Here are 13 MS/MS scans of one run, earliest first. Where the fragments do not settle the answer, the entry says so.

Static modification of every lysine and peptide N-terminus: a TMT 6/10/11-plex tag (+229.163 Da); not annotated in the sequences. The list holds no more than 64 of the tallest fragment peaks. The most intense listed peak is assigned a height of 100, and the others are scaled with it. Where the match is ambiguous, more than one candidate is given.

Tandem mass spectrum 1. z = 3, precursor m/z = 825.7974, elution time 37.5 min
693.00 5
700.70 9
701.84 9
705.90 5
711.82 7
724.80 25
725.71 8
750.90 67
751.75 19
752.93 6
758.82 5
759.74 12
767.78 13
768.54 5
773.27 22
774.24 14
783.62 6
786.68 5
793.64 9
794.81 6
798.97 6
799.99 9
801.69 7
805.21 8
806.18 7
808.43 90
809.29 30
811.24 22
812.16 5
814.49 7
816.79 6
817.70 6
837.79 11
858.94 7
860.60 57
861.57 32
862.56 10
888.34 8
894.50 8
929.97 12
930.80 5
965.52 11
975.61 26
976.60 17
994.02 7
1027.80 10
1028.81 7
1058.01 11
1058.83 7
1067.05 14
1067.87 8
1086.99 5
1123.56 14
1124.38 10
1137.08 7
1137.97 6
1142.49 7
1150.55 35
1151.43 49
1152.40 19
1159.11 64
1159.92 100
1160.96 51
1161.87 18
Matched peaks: b8++ (808.43), b7++ (750.90), y9 (860.60), b16++ (1150.55), y9 M+1 (861.57), y10 (975.61), y12++ or b15+++ (724.80), y10 M+1 (976.60), y16++ (1067.05), b11++ (929.97), y14++ (837.79), b12++ (965.52), b5 (1027.80), b2 (700.70), y15++ (888.34), b5 M+1 (1028.81), b3 (801.69)
Ranking:
1) IKTPEKN[Deamidated]DTAAAGQGER picked at isotope +1	strong, 85%
Mods: deamidation on N7; Neutral mass: 2474.370 Da (M+1 peak)

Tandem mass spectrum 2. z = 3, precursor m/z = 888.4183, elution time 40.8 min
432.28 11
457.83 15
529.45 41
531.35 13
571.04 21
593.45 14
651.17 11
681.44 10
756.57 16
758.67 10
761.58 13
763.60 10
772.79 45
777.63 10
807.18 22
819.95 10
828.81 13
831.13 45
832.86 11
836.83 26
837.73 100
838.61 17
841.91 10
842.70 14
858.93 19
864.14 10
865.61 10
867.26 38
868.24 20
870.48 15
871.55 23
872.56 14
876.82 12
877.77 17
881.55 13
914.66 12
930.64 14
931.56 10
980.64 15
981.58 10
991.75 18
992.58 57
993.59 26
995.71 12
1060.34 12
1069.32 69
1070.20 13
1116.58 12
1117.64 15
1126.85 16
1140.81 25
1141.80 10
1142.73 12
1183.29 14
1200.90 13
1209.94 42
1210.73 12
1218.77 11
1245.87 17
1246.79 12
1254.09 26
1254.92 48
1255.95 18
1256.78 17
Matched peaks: y15++ (867.26), b17++ (991.75), y9 (1117.64), y8 (980.64), b7 (930.64), y7 (881.55), y13++ (761.58), b3 (531.35), b2 (432.28), b14++ (841.91), y8 M+1 (981.58), y5 (681.44), b7 M+1 (931.56)
Ranking:
1) SDVPNTSPNSTSQ[Deamidated]HVAEFETER picked at isotope +1	very weak, 30%
2) SDVPNTSPN[Deamidated]STSQHVAEFETER picked at isotope +1	very weak, 10%
Neutral mass: 2662.233 Da (M+1 peak)

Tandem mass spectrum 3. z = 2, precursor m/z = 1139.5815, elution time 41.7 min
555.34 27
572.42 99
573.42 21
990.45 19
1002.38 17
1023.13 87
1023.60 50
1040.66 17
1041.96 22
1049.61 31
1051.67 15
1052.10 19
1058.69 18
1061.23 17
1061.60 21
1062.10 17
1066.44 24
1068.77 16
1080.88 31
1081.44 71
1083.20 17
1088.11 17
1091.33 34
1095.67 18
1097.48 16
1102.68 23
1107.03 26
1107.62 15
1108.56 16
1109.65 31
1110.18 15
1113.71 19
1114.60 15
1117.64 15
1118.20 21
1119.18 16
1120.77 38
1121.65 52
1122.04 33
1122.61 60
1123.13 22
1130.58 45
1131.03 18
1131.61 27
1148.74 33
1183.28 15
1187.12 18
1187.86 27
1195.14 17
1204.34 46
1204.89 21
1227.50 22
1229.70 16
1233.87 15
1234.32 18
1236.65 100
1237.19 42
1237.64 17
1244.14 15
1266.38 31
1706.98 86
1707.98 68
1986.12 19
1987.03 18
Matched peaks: b3 (572.42), y17 (1706.98), y17 M+1 (1707.98), y11 (1130.58), b9 (1148.74), b8 (1049.61), b3-NH3 (555.34), b3 M+1 (573.42), b18-NH3 (1986.12), b18-NH3 M+1 (1987.03), y12 (1229.70)
Ranking:
1) RAN[Deamidated]ASTFAVPSPVSNSADTR	moderate, 70%
Neutral mass: 2277.148 Da

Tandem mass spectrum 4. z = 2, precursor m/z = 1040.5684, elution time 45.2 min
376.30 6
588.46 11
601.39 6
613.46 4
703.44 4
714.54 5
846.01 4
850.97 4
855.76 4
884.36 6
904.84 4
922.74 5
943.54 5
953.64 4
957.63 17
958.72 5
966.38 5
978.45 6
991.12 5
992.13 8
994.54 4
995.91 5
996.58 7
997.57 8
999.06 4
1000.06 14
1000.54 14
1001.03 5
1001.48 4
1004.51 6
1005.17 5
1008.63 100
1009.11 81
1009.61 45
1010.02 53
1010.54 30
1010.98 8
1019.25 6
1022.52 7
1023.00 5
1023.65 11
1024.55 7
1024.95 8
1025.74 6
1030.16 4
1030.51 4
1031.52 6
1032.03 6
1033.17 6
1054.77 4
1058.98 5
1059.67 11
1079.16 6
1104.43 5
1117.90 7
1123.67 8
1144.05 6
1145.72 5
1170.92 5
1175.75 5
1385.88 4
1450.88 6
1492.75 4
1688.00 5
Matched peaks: b7 (957.63), y3 (588.46), y8 (1123.67), y1 (376.30), b4 (601.39), b8 (1104.43), b5 (714.54), b14-NH3 (1688.00), b12 (1492.75), y4 (703.44)
Ranking:
1) VSANIQN[Deamidated]M[Oxidation]TTADVIK	weak, 60%
2) VSANIQ[Deamidated]NM[Oxidation]TTADVIK	very weak, 15%
Same sequence; the site is what is uncertain.
Neutral mass: 2079.122 Da

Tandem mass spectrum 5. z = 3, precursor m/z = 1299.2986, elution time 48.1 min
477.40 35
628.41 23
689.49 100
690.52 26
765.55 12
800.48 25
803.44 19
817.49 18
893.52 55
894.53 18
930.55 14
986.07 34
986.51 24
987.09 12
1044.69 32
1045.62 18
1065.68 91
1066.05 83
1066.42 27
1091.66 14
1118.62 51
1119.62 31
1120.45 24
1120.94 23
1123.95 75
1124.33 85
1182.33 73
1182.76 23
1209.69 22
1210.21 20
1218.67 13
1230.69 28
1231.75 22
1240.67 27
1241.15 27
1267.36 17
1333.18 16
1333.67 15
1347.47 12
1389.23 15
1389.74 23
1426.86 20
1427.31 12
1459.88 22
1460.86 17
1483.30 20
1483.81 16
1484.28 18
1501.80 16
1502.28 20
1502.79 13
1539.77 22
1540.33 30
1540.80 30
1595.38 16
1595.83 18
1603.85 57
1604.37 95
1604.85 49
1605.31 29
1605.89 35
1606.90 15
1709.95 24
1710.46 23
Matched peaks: y4 (689.49), b25++ (1603.85), b6 (893.52), b8 (1118.62), y2 (477.40), b15++ (986.07), y7 (1044.69), b8 M+1 (1119.62), y8 (1230.69), y4 M+1 (690.52), y5-NH3 (800.48), y12 (1709.95), b4 (628.41), y10 (1459.88), b19-H2O++ (1209.69), y8 M+1 (1231.75), b24++ (1539.77), b23++ (1483.30), b12++ (803.44), y5 (817.49), b6 M+1 (894.53), y7 M+1 (1045.62), y10 M+1 (1460.86), y23++ (1501.80), b21++ (1333.18), y21++ (1389.23), y6 (930.55), b19++ (1218.67), b5 (765.55)
Ranking:
1) VSPDHQPQPQYVSYN[Deamidated]QSSYTQWNLQPDTK picked at isotope +1	weak, 60%
2) VSPDHQPQPQ[Deamidated]YVSYNQSSYTQWNLQPDTK picked at isotope +1	very weak, 5%
Neutral mass: 3894.874 Da (M+1 peak)

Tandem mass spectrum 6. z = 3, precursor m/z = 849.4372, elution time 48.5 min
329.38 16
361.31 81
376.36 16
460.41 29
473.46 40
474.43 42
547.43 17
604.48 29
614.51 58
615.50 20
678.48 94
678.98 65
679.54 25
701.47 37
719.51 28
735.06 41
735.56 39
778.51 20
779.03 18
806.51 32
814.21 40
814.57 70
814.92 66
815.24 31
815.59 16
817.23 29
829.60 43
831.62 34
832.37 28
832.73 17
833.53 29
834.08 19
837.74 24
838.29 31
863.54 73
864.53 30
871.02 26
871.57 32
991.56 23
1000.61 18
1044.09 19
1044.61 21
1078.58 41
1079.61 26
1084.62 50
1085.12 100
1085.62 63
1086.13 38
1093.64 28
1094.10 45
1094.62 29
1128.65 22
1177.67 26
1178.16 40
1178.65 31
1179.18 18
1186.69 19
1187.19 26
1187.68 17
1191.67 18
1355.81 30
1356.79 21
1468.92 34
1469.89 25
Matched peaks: y3 (361.31), y9 (863.54), b3 (614.51), b19-H2O++ (1084.62), b11++ (735.06), y11 (1078.58), b4 (701.47), b11 (1468.92), y16++ (831.62), y8 (806.51), b10 (1355.81), y9 M+1 (864.53), y6 (604.48), b13-H2O++ (833.53), y4 (460.41), y7 (719.51), b19++ (1093.64), b21-H2O++ (1177.67), b14++ (871.02), y11 M+1 (1079.61), b11 M+1 (1469.89), y10 (991.56), b8 (1128.65), b10 M+1 (1356.79), b12++ (778.51), b3 M+1 (615.50), b18++ (1044.09), b21++ (1186.69), y12 (1191.67), b17++ (1000.61), y5 (547.43), b1 (329.38)
Ranking:
1) VWVSPSNEQVLSQGSN[Deamidated]GSVSVR	strong, 95%
Mods: deamidation on N16; Precursor error: -3.0 ppm; Neutral mass: 2545.290 Da

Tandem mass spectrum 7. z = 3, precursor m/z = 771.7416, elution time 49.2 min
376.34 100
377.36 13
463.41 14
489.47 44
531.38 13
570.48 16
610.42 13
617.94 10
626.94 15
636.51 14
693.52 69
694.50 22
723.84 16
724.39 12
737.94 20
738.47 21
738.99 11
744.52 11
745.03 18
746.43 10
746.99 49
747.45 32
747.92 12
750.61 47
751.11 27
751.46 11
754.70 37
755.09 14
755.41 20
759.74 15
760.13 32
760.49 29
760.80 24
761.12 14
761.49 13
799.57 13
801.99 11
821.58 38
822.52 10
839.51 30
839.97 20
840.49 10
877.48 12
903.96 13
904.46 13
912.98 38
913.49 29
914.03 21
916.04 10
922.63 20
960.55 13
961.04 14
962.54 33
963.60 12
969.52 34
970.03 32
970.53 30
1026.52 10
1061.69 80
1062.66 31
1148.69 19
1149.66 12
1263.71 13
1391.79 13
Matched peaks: y1 (376.34), b7 (1061.69), y4 (693.52), b11++ (746.99), y2 (489.47), y5 (821.58), b14++ (912.98), b15++ (969.52), b6 (962.54), b7 M+1 (1062.66), b13++ (839.51), y4 M+1 (694.50), y6 (922.63), b11-H2O++ (737.94), b8 (1148.69), b3 (570.48), y9++ (626.94), y3 (636.51), b9 (1263.71), y1 M+1 (377.36), b10 (1391.79), b15-H2O++ (960.55), b5 (799.57), b8 M+1 (1149.66), b6 M+1 (963.60), b12-H2O++ (801.99), y9-H2O++ (617.94), y5 M+1 (822.52)
Ranking:
1) NLINDYVSN[Deamidated]QTQGM[Oxidation]IK	strong, 85%
2) NLINDYVSNQ[Deamidated]TQGM[Oxidation]IK	very weak, 10%
Same sequence; the site is what is uncertain.
Mods: deamidation on N9 and oxidation on M14; Precursor error: -2.5 ppm; Neutral mass: 2312.203 Da

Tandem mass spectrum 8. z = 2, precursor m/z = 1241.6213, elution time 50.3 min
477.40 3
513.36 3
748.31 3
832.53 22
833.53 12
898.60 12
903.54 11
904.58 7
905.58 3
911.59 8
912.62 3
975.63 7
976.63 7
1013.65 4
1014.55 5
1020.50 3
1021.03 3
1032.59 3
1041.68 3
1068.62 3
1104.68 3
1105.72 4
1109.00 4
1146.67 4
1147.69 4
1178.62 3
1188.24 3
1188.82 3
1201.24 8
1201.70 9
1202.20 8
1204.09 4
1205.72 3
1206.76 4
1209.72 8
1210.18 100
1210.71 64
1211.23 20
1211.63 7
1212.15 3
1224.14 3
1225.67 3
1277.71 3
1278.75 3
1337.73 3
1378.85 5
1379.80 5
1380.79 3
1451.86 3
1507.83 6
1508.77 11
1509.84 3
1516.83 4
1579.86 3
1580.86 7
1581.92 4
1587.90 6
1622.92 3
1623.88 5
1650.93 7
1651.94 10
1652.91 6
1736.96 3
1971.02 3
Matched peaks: y5 (832.53), y5 M+1 (833.53), y6 (903.54), b7 (975.63), b13 (1650.93), y6 M+1 (904.58), y11 (1507.83), y7-H2O (1014.55), y10 M+1 (1379.80), y10 (1378.85), y8 (1146.67), y2 (477.40), y7 (1032.59), b9-NH3 (1188.82), y9 (1277.71), b8 (1104.68), b12 (1579.86), b9 (1205.72), b3 (513.36)
Ranking:
1) AVISM[Oxidation]LN[Deamidated]ETMNEAPEETK	strong, 95%
Mods: oxidation on M5 and deamidation on N7; Precursor error: -4.2 ppm; Neutral mass: 2481.228 Da

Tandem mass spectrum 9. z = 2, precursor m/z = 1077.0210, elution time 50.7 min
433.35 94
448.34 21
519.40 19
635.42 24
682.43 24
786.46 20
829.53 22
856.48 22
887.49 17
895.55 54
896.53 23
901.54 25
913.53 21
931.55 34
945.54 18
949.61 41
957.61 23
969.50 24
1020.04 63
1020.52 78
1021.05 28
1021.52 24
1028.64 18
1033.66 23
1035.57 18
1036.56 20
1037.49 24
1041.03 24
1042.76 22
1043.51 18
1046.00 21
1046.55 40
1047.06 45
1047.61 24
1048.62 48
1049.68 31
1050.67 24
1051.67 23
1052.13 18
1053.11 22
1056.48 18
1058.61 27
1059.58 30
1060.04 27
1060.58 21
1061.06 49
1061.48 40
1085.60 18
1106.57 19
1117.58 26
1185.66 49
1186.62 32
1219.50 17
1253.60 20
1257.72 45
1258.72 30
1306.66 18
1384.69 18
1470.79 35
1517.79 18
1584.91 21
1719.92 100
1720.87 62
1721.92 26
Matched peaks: b13 (1719.92), y2 (433.35), b13 M+1 (1720.87), y6 (895.55), b9 (1257.72), y11 (1470.79), b9 M+1 (1258.72), b4 (682.43), y4 (635.42), b6 (957.61), y6 M+1 (896.53), b5 (829.53), b2 (448.34), b3 (519.40), b11 (1517.79), b7 (1085.60), y10-NH3 (1306.66)
Ranking:
1) FAAYFQQGDMESN[Deamidated]GK picked at isotope +1	strong, 90%
Mods: deamidation on N13; Neutral mass: 2152.027 Da (M+1 peak)

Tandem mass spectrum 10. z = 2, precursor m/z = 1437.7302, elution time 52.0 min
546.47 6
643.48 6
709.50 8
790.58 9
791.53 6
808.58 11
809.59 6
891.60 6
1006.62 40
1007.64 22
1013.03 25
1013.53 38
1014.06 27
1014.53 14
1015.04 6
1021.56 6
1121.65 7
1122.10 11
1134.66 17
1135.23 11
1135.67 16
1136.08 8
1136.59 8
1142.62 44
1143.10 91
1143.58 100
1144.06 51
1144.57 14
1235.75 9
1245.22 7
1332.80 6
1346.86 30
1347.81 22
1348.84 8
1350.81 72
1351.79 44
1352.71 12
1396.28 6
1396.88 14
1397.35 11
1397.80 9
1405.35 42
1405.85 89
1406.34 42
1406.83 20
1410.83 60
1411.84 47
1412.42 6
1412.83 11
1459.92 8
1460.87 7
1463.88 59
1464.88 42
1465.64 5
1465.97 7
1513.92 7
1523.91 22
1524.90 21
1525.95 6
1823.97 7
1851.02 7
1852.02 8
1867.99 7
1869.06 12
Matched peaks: b10 (1350.81), y10 (1410.83), b11 (1463.88), y10 M+1 (1411.84), b10 M+1 (1351.79), b11 M+1 (1464.88), b7 (1006.62), y11 (1523.91), b7 M+1 (1007.64), y11 M+1 (1524.90), b8 (1134.66), y5 (808.58), b9 (1235.75), b5 (790.58), y4 (709.50), y14-NH3 M+1 (1852.02), y14-NH3 (1851.02), y14 (1867.99), y3 (546.47), b4 (643.48), b10-H2O (1332.80), y5 M+1 (809.59), b6 (891.60)
Ranking:
1) ATQLFTN[Deamidated]QTDIPNM[Oxidation]EDVYAVK picked at isotope +1	strong, 85%
Mods: deamidation on N7 and oxidation on M14; Neutral mass: 2873.446 Da (M+1 peak)

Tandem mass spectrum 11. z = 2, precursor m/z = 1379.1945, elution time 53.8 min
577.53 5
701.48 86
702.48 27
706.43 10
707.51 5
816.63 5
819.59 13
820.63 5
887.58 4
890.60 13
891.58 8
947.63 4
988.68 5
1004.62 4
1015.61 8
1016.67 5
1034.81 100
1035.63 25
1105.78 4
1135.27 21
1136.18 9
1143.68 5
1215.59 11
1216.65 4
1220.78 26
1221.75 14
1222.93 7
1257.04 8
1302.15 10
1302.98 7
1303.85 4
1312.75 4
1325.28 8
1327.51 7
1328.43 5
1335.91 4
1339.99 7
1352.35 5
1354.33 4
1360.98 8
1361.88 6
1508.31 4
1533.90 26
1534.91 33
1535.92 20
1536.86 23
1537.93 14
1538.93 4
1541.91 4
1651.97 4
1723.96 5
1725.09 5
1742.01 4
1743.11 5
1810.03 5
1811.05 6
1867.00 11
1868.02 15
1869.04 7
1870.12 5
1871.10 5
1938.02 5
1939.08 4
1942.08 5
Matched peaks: y6 (701.48), y6 M+1 (702.48), b10 (1220.78), y14 (1536.86), b10 M+1 (1221.75), y14 M+1 (1537.93), b5 (819.59), b6 (890.60), y11 (1215.59), y18 (1867.00), b4 (706.43), b6 M+1 (891.58), y9 (1015.61), b5 M+1 (820.63), y7 (816.63), y19 (1938.02), b15-H2O (1723.96), b3 (577.53), b4 M+1 (707.51), y9 M+1 (1016.67), b15 M+1 (1743.11), y17 (1810.03), b8 (1004.62), b9 (1105.78), b13 (1541.91), b15 (1742.01), b7 (947.63), y15 (1651.97), y11 M+1 (1216.65), y19 M+1 (1939.08), y8 (887.58)
Ranking:
1) ALYELAGGTN[Deamidated]FSSSIQADPQTVTR picked at isotope +1	strong, 90%
Mods: deamidation on N10; Neutral mass: 2756.374 Da (M+1 peak)

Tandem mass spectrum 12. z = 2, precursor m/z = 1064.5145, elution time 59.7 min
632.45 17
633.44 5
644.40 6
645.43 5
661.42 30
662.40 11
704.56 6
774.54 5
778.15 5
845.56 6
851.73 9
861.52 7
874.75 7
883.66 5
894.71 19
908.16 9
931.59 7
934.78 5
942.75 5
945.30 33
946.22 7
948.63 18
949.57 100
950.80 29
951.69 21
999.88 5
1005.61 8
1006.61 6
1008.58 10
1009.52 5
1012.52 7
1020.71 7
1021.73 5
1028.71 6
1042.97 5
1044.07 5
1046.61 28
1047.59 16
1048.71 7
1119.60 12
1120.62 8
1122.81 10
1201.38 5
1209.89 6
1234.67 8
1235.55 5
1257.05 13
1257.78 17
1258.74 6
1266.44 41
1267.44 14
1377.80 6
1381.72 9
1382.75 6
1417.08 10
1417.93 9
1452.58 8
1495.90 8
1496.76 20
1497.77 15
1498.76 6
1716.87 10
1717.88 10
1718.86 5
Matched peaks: no assignments
Ranking: unknown
Neutral mass: 2127.014 Da

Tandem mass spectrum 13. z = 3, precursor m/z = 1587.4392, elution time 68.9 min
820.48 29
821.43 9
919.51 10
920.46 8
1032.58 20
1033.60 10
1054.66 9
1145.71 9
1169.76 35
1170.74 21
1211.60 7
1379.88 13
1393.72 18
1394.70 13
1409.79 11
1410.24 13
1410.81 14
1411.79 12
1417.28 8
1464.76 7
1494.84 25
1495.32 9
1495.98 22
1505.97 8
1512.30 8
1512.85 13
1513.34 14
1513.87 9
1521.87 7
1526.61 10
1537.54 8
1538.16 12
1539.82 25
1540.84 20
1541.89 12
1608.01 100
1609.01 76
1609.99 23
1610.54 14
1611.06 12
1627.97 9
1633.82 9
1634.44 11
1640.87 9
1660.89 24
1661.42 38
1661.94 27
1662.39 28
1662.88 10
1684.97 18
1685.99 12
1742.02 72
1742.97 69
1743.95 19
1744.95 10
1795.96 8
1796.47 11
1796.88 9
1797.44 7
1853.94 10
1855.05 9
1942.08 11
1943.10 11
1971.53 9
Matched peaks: b12 (1608.01), b12 M+1 (1609.01), y15 (1742.02), y15 M+1 (1742.97), b8 (1169.76), y6 (820.48), b11 (1494.84), b8 M+1 (1170.74), y8 (1032.58), y14 (1684.97), b10 (1379.88), y12-H2O (1512.85), y14 M+1 (1685.99), y17 M+1 (1943.10), b22++ (1409.79), y17 (1942.08), y7 (919.51), y8 M+1 (1033.60), b7 (1054.66), y6 M+1 (821.43), y13 (1627.97), y16 (1855.05), y9 (1145.71), y31++ (1795.96)
Ranking:
1) IPLVESWDPLDIPQN[Deamidated]STFEDQYSIGGPQEQILVQEWSDR picked at isotope +1	weak, 50%
2) IPLVESWDPLDIPQN[Deamidated]STFEDQ[Deamidated]YSIGGPQEQILVQEWSDR	very weak, 15%
3) IPLVESWDPLDIPQ[Deamidated]N[Deamidated]STFEDQYSIGGPQEQILVQEWSDR	very weak, 10%
Neutral mass: 4759.296 Da (M+1 peak)

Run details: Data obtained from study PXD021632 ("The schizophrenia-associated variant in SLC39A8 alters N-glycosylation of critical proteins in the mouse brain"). Source organism: Mus musculus. The study asks whether the schizophrenia-associated A391T variant of the manganese transporter SLC39A8 changes protein N-glycosylation in the brain, using homozygous knock-in mice compared with wild type. Cortex N-glycopeptides from several mice were enriched, TMT-labelled, pooled and fractionated by high-pH reversed phase. These runs are fractions of one multiplexed pool. Sample conditions: material: cerebral cortex; time: adult; extract: N-glycopeptides (HILIC and multi-lectin enrichment, PNGase F deglycosylated); fraction: 9. Proteins were subjected to digestion with trypsin. Fragmentation by CID; spectra measured on Orbitrap Fusion Lumos. Expect fragment mass errors of up to 0.5 m/z.